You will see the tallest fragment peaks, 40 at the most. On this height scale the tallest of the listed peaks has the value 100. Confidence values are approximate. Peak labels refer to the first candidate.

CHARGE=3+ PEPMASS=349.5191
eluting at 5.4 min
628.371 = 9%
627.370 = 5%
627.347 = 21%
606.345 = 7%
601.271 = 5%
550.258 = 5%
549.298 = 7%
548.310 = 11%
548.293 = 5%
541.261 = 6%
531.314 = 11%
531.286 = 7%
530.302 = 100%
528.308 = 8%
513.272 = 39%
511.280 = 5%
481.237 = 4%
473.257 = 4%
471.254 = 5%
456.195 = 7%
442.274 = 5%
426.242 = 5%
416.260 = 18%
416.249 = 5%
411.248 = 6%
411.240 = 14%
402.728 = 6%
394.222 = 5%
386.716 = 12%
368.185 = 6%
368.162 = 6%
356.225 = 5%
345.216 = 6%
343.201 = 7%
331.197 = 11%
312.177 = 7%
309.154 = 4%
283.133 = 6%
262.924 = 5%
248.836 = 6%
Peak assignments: 312.177 y2 +HR, 411.248 y3 +V, 548.310 y4 +H, 331.197 y5++ +L, 394.222 y3-NH3, 531.286 y4-NH3, 386.716 y6-H2O++, 368.162 b4-H2O, 481.237 b5-H2O
Interpretation: QAGELHVHR
Certainty: probable
Also possible: none close
PTMs: none
Elemental formula: C44H71N17O13
Theoretical neutral mass: 1045.5417 Da
Error: -6.0 ppm
Explained intensity: 16%
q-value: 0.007
Taxon: Caulobacter vibrioides
Neutral mass: 1045.535 Da
Order not fixed by the main ion series: Q1-E4, H8-R9

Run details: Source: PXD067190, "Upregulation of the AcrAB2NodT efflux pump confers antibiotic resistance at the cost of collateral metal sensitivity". Derived from Caulobacter vibrioides. enzyme=trypsin. For these measurements the instrument was timsTOF Pro.